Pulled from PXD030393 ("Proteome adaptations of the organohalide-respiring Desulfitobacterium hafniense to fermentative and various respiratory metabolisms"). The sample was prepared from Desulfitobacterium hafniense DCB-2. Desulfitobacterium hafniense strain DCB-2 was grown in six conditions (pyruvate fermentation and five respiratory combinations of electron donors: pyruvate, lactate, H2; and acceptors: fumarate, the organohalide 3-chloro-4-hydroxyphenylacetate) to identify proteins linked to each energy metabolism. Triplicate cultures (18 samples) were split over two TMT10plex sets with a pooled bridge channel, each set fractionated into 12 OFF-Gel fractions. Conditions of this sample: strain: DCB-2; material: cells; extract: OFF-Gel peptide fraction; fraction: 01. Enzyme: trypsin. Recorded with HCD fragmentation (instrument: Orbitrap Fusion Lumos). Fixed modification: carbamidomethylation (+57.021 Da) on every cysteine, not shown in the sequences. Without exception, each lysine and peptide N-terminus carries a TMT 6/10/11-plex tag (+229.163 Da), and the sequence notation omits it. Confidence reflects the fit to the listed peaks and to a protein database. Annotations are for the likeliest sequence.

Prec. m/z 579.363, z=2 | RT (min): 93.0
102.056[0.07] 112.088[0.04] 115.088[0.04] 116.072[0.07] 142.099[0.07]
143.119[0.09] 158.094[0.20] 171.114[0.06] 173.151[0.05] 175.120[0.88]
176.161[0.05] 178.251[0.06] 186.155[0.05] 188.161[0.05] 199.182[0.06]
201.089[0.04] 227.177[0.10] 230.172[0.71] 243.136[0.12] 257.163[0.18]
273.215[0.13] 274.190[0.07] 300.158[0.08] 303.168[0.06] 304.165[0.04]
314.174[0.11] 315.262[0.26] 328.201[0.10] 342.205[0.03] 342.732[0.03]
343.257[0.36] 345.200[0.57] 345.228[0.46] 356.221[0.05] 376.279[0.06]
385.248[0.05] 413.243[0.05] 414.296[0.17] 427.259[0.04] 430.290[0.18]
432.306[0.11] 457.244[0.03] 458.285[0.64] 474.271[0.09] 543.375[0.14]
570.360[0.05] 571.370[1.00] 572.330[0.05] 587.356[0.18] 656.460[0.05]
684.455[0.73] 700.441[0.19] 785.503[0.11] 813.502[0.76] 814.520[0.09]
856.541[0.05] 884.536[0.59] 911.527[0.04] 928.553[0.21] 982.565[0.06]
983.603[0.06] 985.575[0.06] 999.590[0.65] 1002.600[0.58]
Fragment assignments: 175.120: y1+, 274.190: y2+, 345.228: y3+, 474.271: y4+, 587.356: y5+, 700.441: y6+, 345.200: b1+, 458.285: b2+, 571.370: b3+, 684.455: b4+, 813.502: b5+, 884.536: b6+, 983.603: b7+, 158.094: y1-NH3+, 257.163: y2-NH3+, 328.201: y3-NH3+, 457.244: y4-NH3+, 430.290: a2+, 543.375: a3+, 656.460: a4+, 785.503: a5+, 856.541: a6+, 570.360: precursor-H2O++, 143.119: internal-AV-CO, 171.114: internal-AV, 199.182: internal-LI-CO, 201.089: internal-EA, 227.177: internal-LI, 243.136: internal-LE, 300.158: internal-EAV, 314.174: internal-LEA, 356.221: internal-ILE, 413.243: internal-LEAV, 427.259: internal-ILEA, 102.056: imm E, 112.088: imm R-NH3, 230.172: tag ion
Leading candidate: DLILEAVR, almost certain, 99%
Theoretical neutral mass: 1156.7019 Da; Explained intensity: 72%; Bonds covered: 7 of 7; Measured neutral mass: 1156.711 Da